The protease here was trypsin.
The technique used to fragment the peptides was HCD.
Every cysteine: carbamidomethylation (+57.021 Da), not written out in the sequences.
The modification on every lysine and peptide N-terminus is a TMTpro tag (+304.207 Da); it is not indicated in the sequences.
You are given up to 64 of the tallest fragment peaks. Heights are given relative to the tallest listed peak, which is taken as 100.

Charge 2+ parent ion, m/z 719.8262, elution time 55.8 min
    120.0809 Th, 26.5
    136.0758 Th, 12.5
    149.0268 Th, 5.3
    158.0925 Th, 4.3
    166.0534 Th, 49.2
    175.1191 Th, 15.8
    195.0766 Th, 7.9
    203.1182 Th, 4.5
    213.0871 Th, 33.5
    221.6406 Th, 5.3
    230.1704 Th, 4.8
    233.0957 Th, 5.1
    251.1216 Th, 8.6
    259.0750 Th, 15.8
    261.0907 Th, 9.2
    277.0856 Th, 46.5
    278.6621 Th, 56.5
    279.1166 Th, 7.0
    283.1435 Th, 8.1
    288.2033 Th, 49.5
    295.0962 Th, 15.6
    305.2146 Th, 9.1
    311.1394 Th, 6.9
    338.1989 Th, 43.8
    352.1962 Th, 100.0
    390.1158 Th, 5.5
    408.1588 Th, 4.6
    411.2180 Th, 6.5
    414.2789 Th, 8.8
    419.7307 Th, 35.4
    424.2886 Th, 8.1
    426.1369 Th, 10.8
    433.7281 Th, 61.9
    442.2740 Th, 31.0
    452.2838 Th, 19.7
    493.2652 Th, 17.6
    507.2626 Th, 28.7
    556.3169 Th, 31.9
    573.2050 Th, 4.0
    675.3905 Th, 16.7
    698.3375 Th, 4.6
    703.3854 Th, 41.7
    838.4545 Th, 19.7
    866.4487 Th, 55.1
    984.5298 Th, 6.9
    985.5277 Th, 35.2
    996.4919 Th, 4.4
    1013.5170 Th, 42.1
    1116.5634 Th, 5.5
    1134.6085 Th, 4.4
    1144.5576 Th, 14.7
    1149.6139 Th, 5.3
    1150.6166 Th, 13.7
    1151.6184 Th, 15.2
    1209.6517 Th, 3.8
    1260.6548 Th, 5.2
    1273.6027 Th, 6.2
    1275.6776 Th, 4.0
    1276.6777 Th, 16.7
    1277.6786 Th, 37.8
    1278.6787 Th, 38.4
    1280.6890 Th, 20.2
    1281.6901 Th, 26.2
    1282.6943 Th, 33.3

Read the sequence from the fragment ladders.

The uncharged mass of the precursor at m/z 719.8262 (2+) is 1437.638 Da.

y series, read from the C-terminus, starting from water plus a proton (19.018):
y1 166.0534: +147.0356 = M(+15.99)
y2 295.0962: +129.0428 = E
y3 426.1369: +131.0407 = M
y4 573.2050: +147.0681 = F
MH+ minus the last y ion: 865.44 = a stretch that the mass alone does not identify

b series, read from the N-terminus, beginning at a proton (1.007):
b1 442.2740: +441.2667 = H with the terminal +304.21
b2 556.3169: +114.0429 = N
b3 703.3854: +147.0685 = F
b4 866.4487: +163.0633 = Y
b5 1013.5170: +147.0683 = F
b6 1144.5576: +131.0406 = M
b7 1273.6027: +129.0451 = E
Interval from the last b ion to the full peptide (MH+ less H2O): 147.03 = M(+15.99)

Peptide match HNFYFMEM(ox); calc. mass 1437.638 Da.

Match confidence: confident, 99%
Labelled peaks:
| m/z | ion |
|---|---|
| 433.7281 | b4²⁺ |
| 866.4487 | b4 |
| 166.0534 | y1 |
| 277.0856 | y2-H2O |
| 1013.5170 | b5 |
| 703.3854 | b3 |
| 985.5277 | a5 |
| 556.3169 | b2 |
| 442.2740 | b1 |
| 507.2626 | b5²⁺ |
| 120.0809 | imm. F |
| 838.4545 | a4 |
| 675.3905 | a3 |
| 295.0962 | y2 |
| 1144.5576 | b6 |
| 136.0758 | imm. Y |
| 426.1369 | y3 |
| 305.2146 | whole tag |
| 414.2789 | a1 |
| 1273.6027 | b7 |
| 1116.5634 | a6 |
| 408.1588 | internal-FME |
| 996.4919 | b5-NH3 |
| 573.2050 | y4 |